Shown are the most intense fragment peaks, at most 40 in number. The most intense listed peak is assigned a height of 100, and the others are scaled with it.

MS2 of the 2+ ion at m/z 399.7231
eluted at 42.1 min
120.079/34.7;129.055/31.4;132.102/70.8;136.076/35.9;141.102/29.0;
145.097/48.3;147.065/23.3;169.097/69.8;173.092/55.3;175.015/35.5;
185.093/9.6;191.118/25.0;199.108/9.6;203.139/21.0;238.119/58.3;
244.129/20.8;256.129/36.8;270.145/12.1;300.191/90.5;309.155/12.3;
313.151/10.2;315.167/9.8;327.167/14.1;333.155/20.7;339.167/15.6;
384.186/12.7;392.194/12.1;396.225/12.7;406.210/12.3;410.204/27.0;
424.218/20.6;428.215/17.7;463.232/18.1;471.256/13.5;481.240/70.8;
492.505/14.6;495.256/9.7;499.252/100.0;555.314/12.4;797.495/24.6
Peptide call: TAAPSAPAL
How sure: 0.99
Mods: none
Molecular formula: C35H59N9O12
Monoisotopic mass: 797.4283 Da
Precursor mass error: +4.2 ppm
Bonds covered: 6 of 8
Protein: Linker for activation of T-cells family member 1 (LAT, O43561)
Residues: 174-182
Residues whose order the peaks leave open: T1-A2, P4-S5
Fragment assignments:
499.252 → b6
300.191 → y3
481.240 → b6-18
132.102 → y1
169.097 → int. AP
238.119 → int. APS-18
173.092 → b2
145.097 → a2
256.129 → int. APS
141.102 → int. AP-28
410.204 → b5-18
203.139 → y2
244.129 → b3
424.218 → int. PSAPA
428.215 → b5
327.167 → int. AAPS
471.256 → a6
555.314 → y6
185.093 → int. PS

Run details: The analysed material came from Homo sapiens. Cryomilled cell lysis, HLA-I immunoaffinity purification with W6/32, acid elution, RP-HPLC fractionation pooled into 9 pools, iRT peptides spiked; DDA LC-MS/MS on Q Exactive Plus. Sample details: strain: C1R.B*35:01; material: B-lymphoblastoid cells; genotype: transfected with HLA-B*35:01; treatment: uninfected; extract: HLA class I peptides immunopurified with W6/32 antibody; fraction: pool 2. A protease was not used on the sample before the peptides were measured.